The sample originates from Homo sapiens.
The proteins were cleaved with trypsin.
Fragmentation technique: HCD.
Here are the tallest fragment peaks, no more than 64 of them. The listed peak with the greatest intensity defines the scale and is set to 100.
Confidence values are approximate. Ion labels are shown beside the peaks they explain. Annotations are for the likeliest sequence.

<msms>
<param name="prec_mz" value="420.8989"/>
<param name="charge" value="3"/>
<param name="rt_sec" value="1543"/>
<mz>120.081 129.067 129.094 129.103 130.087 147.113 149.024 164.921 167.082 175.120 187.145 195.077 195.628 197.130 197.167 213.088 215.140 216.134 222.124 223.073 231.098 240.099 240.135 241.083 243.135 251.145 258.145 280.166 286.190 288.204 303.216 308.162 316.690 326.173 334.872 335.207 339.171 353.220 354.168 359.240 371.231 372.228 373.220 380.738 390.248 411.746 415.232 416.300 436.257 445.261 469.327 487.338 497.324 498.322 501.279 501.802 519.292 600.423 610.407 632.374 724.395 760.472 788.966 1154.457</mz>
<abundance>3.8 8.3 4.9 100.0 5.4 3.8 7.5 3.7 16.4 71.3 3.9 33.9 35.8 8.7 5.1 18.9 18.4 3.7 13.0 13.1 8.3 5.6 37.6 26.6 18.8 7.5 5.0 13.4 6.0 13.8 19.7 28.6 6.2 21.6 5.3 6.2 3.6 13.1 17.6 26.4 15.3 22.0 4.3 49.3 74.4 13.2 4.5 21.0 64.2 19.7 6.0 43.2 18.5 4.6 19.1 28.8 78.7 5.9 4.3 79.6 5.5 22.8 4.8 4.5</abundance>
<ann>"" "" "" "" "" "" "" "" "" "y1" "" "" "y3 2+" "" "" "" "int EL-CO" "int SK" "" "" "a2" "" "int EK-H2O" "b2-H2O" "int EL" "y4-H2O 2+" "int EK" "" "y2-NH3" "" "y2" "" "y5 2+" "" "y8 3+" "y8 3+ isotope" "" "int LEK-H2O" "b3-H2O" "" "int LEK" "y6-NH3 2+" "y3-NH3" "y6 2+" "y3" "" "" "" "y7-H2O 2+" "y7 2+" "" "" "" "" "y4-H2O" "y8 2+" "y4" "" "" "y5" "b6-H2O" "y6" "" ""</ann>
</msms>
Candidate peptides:
  EELEKLESKR - 0.99
Modified residues: none
Calculated monoisotopic mass: 1259.6721 Da
From protein: Kinesin-like protein KIF16B (KIF16B, Q96L93)
Protein positions: 604-613
Species: Homo sapiens
Measured neutral mass: 1259.675 Da